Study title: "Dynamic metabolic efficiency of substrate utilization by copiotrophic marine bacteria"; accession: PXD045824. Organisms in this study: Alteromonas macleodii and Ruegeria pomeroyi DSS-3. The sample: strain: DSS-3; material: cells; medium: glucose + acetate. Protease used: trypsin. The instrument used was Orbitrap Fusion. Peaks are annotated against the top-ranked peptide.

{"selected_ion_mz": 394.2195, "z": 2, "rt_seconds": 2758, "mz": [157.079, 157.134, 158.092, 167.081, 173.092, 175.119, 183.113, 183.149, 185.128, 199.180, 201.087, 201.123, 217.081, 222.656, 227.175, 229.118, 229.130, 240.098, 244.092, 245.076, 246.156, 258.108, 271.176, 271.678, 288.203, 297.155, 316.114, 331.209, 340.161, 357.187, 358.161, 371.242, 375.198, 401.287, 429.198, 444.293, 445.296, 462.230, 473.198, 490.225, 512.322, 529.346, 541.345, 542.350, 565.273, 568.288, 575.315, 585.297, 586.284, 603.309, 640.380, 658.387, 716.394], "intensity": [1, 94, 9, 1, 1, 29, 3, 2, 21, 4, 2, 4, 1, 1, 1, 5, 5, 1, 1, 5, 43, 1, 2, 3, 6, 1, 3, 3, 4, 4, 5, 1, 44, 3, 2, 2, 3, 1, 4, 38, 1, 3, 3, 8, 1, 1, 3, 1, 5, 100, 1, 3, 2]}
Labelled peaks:
175.119 y1
246.156 y2
375.198 y3
490.225 y4
603.309 y5
716.394 y6
185.128 b2
158.092 y1-NH3
229.130 y2-NH3
357.187 y3-H2O
473.198 y4-NH3
585.297 y5-H2O
586.284 y5-NH3
157.134 a2
173.092 int. EA-CO
199.180 int. IL-CO
201.087 int. EA
201.123 int. LD-CO
217.081 int. DE-CO
227.175 int. IL
229.118 int. LD
245.076 int. DE
316.114 int. DEA
358.161 int. LDE
429.198 int. LDEA
Possible sequences: {"AILDEAR": "65%", "ALIDEAR": "35%"}
I/L variants: identical fragment masses.
Precursor neutral mass: 786.424 Da